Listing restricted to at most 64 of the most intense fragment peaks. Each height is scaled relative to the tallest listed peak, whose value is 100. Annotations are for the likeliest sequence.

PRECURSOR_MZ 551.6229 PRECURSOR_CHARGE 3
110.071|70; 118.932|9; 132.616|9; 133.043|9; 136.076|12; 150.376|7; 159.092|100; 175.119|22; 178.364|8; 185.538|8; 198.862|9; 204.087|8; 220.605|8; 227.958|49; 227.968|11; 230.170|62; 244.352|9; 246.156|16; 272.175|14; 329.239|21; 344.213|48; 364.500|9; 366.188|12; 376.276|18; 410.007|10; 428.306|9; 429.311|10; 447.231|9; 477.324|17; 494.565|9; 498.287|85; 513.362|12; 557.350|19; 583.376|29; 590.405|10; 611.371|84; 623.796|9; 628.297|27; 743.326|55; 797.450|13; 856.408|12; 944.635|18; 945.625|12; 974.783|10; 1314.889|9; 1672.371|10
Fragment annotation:
ion	m/z
Imm-H	110.07
Imm-W	159.09
y1	175.12
tag ion	230.17
y2	246.16
b1	344.21
y3-NH3	366.19
b3	498.29
a4	583.38
b4	611.37
y6	628.30
y7	743.33
b5	797.45
y8	856.41
Peptide: (tmt)-NPGIWIDGGMHAR
ID confidence: 99%
Formula: C70[13C]4H114N21[15N]O19S | Mass error: +0.8 ppm | Explained intensity: 62% | Backbone bonds with an ion: 8 of 12 | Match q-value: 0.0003

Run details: organism=Drosophila melanogaster. Experimental condition: material: embryos; time: 18-24 h after egg laying; extract: anti-HA immunoprecipitation; mixed conditions: BRWD3-HA IP and Oregon-R control IP, 3 replicates each. Proteolytic enzyme: trypsin. The instrument in this experiment was Orbitrap Fusion; ions were fragmented by HCD.